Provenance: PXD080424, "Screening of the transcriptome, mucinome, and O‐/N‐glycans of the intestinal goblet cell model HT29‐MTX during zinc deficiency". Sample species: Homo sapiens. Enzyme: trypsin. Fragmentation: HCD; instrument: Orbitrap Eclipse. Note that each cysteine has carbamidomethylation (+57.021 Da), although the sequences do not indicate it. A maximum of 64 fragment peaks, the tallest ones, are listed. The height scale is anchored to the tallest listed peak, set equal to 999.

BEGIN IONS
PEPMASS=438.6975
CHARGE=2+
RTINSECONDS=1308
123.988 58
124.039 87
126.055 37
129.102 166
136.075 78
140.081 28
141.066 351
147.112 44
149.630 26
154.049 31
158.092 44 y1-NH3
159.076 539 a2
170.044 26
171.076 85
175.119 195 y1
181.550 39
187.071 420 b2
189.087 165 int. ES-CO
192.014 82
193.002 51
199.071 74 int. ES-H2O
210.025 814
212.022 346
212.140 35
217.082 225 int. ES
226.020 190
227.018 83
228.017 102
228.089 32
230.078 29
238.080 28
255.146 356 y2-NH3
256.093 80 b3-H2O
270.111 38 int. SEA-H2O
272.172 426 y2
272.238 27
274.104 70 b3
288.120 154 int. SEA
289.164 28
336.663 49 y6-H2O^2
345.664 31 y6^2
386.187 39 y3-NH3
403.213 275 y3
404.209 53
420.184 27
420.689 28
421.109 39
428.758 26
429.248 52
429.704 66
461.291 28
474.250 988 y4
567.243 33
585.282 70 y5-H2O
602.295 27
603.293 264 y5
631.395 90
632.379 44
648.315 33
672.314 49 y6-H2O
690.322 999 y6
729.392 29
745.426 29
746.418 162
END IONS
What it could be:
1) GESEAMPR (very high, 99%)
Molecular formula: C34H57N11O14S
Monoisotopic mass: 875.3807 Da
Share of listed intensity explained: 60%
Cleavages seen: 6 of 7
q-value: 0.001
Source protein: V-set and immunoglobulin domain-containing protein 1 (VSIG1, Q86XK7)
Observed mass: 875.380 Da